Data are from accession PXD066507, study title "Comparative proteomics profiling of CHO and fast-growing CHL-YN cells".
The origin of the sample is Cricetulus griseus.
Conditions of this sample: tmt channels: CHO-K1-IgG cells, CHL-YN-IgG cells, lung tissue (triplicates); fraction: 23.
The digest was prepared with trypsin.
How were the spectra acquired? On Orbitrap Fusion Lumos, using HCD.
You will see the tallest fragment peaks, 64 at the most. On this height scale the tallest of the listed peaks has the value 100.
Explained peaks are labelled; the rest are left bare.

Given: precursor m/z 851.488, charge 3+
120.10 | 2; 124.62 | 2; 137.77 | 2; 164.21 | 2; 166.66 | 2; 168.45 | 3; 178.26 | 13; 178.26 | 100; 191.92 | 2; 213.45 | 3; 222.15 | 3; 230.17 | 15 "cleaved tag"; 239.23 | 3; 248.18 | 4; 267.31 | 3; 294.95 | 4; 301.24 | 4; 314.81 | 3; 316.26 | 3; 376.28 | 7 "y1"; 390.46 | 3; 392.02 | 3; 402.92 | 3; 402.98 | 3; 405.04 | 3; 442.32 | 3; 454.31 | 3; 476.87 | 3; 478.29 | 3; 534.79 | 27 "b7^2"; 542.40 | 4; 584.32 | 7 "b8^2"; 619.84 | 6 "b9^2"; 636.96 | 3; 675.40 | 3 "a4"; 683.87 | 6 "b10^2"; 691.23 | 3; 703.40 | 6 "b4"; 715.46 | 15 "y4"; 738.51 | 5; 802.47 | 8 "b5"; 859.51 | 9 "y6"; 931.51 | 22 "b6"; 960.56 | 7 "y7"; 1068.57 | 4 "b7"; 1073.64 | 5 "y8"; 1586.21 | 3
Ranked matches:
1) [TMT6plex]-TPFQVEHVAQLLTGSPELK[TMT6plex] | 99%
PTMs: a TMT 6/10/11-plex tag on the N-terminus and a TMT 6/10/11-plex tag on K19; Chemical formula: C111[13C]8H192N26[15N]2O33; Theoretical neutral mass: 2551.4416 Da; Bond coverage: 12 of 18; Protein: m7GpppX diphosphatase (Dcps, G3HFJ1); Order taken from the database: T1-Q4, G14-S15, P16-L18